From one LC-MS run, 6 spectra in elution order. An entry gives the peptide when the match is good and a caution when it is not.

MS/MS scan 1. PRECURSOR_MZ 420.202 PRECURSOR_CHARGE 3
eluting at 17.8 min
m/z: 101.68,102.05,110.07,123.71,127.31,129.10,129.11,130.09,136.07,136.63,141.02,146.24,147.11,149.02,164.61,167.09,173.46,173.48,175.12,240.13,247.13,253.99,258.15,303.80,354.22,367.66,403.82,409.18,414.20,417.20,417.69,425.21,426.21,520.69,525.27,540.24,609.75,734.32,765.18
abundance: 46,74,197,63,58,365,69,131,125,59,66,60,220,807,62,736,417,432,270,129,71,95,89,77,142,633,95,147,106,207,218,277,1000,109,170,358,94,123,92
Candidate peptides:
1) RGPDVH[+57.0215]DYSR (moderate)
Peak identities: 426.21 [b4], 367.66 [y5^2], 540.24 [y4], 425.21 [y3], 175.12 [y1], 417.69 [b7^2], 417.20 [y6^2], 110.07 [immonium H], 525.27 [b5], 409.18 [b4-NH3], 136.07 [immonium Y], 734.32 [y5], 414.20 [prec-H2O^3], 129.11 [a1]

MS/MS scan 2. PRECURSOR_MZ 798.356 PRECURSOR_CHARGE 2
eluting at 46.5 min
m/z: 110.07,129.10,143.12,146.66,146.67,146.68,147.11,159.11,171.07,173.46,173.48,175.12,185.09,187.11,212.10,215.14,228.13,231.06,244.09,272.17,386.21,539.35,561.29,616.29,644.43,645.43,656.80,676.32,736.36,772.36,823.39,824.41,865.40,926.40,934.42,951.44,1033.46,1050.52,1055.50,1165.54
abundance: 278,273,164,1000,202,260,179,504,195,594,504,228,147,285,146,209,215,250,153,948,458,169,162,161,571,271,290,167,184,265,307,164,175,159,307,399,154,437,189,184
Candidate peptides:
1) DDEGQVQFDASGQAK isolated at M+1 (very high)
PTMs: none
Bond coverage: 7 of 14
Source protein: Major vault protein (ROHU_029253, A0A498LX76)
Peak identities: 1050.52 [y10], 951.44 [y9], 823.39 [y8], 934.42 [y9-NH3], 129.10 [y1-H2O], 231.06 [b2], 147.11 [y1], 676.32 [y7], 561.29 [y6]

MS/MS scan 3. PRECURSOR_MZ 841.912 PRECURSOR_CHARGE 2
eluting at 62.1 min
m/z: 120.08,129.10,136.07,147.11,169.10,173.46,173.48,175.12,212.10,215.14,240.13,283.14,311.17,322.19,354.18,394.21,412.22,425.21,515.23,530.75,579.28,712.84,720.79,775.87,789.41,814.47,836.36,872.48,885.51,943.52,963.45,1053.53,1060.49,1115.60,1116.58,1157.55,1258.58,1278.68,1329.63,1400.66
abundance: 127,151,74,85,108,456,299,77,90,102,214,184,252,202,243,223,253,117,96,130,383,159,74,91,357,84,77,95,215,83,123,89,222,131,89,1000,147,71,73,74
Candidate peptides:
1) [+43.0058]-APAAATPPPSSAPSDFR (moderate)
Peak identities: 1157.55 [y11], 579.28 [y11^2], 412.22 [internal PAAAT], 311.17 [internal PAAA], 354.18 [b4], 1060.49 [y10], 240.13 [internal PAA], 322.19 [y2], 283.14 [b3], 1258.58 [y12], 530.75 [y10^2], 120.08 [immonium F], 963.45 [y9], 425.21 [b5], 169.10 [internal PA], 775.87 [y16-H2O^2], 212.10 [b2], 175.12 [y1], 1400.66 [y14], 1329.63 [y13]

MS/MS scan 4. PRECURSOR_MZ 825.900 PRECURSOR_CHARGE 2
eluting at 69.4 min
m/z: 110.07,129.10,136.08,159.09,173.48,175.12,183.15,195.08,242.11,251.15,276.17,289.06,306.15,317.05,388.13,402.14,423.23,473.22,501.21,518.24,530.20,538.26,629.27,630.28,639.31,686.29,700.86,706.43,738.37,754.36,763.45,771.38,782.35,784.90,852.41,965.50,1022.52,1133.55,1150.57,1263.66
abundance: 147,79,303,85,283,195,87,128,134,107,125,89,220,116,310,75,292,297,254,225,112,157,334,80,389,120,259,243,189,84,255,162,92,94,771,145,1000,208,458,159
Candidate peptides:
1) VC[+47.9847]HLQGINVTDFTR (high)
PTMs: trioxidation on C2
Bond coverage: 12 of 13
Source protein: Myosin-11-like isoform X1 (ROHU_015601, A0A498NNZ3)
Peak identities: 1022.52 [y9], 852.41 [y7], 1150.57 [y10], 639.31 [y5], 629.27 [b5], 388.13 [b3], 473.22 [a4], 423.23 [y3], 700.86 [y12^2], 501.21 [b4], 1133.55 [y10-NH3], 175.12 [y1], 738.37 [y6], 1263.66 [y11], 538.26 [y4], 110.07 [immonium H], 965.50 [y8], 276.17 [y2], 686.29 [b6], 530.20 [internal C[+47.9847]HLQ], 251.15 [internal HL], 782.35 [b7-NH3], 289.06 [internal C[+47.9847]H], 402.14 [internal C[+47.9847]HL]

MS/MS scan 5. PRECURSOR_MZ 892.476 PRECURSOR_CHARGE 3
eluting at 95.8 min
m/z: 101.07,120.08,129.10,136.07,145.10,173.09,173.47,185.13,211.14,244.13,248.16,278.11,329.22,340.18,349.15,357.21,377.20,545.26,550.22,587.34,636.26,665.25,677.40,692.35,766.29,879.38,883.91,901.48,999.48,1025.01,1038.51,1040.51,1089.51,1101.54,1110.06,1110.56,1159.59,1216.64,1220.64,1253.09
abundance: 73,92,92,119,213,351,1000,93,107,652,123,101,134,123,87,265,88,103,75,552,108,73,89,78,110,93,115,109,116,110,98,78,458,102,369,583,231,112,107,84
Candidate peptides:
1) TAALVGISTAADHFVTAFNSLPIETK isolated at M+1 (high)
PTMs: none
Bond coverage: 9 of 25
Peak identities: 244.13 [b3], 1110.56 [y21^2 M+1], 587.34 [y5], 1110.06 [y21^2], 173.09 [b2], 357.21 [b4], 1159.59 [y22^2], 145.10 [a2], 329.22 [a4], 248.16 [y2], 340.18 [internal PIE], 1025.01 [y19^2], 1220.64 [y11], 211.14 [internal LP], 1101.54 [y21-NH3^2], 185.13 [internal AL], 129.10 [y1-H2O], 120.08 [immonium F], 377.20 [y3], 349.15 [internal FNS]

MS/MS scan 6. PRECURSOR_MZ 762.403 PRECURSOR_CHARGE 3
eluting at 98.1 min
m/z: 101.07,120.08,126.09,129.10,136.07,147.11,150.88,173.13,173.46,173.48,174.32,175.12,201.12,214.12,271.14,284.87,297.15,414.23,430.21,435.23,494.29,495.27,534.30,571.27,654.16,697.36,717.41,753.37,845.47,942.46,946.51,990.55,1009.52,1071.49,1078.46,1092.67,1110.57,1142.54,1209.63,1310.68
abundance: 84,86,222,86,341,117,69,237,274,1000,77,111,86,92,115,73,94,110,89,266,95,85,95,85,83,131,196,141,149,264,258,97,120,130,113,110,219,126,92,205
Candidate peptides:
1) SLSSLGNVISALAEGSTYVPYR isolated at M+1 (high)
PTMs: none
Bond coverage: 8 of 21
Source protein: Kinesin-1 heavy chain (ROHU_037128, A0A498M763)
Peak identities: 136.07 [immonium Y], 435.23 [y3], 942.46 [y8], 173.13 [a2], 697.36 [y5], 1071.49 [y9], 1142.54 [y10], 271.14 [internal GNV], 175.12 [y1], 414.23 [internal NVIS], 534.30 [y4], 201.12 [b2]

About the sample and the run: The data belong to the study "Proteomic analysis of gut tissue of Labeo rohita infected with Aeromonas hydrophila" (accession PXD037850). The sample was prepared from Labeo rohita. SDS lysis, FASP trypsin digestion, C18 tip cleanup; 1 ug peptides on Easy-nLC 1200 with Orbitrap Fusion, 120 min gradient, DDA, label-free quantification. Conditions of this sample: material: intestine tissue; treatment: vehicle (PBS injection); time: 48 hours post infection. Cleavage enzyme: trypsin. MS instrument: Orbitrap Fusion | fragmentation: HCD.